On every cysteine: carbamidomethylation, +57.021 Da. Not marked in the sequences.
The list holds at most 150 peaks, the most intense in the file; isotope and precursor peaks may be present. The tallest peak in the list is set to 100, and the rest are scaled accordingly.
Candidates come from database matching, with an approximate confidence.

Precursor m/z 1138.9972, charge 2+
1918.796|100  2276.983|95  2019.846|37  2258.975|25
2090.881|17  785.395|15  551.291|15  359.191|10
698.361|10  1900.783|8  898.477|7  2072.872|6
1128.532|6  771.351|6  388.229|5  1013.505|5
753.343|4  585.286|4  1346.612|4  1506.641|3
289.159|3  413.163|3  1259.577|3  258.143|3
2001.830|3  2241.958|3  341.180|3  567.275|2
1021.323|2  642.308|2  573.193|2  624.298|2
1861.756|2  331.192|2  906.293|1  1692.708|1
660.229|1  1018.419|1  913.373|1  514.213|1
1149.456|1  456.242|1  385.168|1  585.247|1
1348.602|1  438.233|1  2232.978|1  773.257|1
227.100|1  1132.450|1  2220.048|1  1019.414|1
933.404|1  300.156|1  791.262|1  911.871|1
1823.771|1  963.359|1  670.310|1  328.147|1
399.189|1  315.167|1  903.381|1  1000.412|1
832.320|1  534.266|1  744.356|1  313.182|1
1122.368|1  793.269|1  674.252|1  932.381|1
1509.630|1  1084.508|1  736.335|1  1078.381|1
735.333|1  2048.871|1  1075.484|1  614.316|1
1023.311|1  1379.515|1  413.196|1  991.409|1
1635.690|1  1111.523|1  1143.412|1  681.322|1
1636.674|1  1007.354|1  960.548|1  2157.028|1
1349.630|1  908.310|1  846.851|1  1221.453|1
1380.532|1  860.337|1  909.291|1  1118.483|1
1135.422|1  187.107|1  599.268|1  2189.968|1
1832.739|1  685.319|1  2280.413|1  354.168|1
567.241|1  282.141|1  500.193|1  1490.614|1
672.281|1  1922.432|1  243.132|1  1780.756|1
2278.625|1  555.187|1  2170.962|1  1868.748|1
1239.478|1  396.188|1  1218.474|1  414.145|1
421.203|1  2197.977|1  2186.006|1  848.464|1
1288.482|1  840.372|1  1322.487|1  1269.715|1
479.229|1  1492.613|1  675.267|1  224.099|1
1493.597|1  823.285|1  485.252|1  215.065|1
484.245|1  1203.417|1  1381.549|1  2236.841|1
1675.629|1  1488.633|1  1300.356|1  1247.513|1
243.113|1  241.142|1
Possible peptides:
  SVATPEGECSMDDLSFYVNR 99%
Modified residues: only the fixed ones | Chemical formula: C95H145N25O36S2 | Monoisotopic mass: 2275.9725 Da | Precursor mass error: +3.2 ppm | Share of listed intensity explained: 85% | From protein: A-kinase anchor protein 4 (Akap4, Q60662) | Residues: 204-223 | Taxon: Mus musculus | Neutral mass: 2275.980 Da | Order not fixed by the main ion series: N19-R20
Marked peaks: 1918.796: y16, 2276.983: p, 2019.846: y17, 2090.881: y18, 785.395: y6, 551.291: y4, 359.191: b4, 698.361: y5, 1900.783: y16-H2O, 898.477: y7, 2072.872: y18-H2O, 1128.532: y9, 771.351: b8, 388.229: y3, 1013.505: y8, 753.343: b8-H2O, 585.286: b6, 1346.612: y11, 1506.641: y12, 289.159: y2, 1259.577: y10, 258.143: b3, 2001.830: y17-H2O, 341.180: b4-H2O, 567.275: b6-H2O, 642.308: b7, 573.193: internal-PEGEC, 624.298: b7-H2O, 1692.708: y14, 660.229: internal-PEGECS, 1018.419: b10, 913.373: b9-H2O, 1149.456: b11, 456.242: b5, 438.233: b5-H2O, 227.100: internal-PE, 1019.414: b10 isotope, 399.189: internal-ATPE, 1000.412: b10-H2O, 534.266: y4-NH3, 614.316: a7, 1379.515: b13, 1635.690: y13, 1111.523: y9-NH3, 846.851: y14++, 187.107: b2, 2189.968: y19, 1492.613: b14, 1488.633: y12-H2O

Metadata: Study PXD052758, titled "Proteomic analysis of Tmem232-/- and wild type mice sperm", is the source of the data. The specimen is from Mus musculus. Conditions of this sample: material: sperm from caudal epididymis; time: 8 weeks old; multiplexed genotypes: Tmem232 knockout and wild type. Digestion enzyme: trypsin. Mass spectrometer used: timsTOF Pro. Processing: isotope clusters collapsed and converted to charge 1; other peaks left as measured.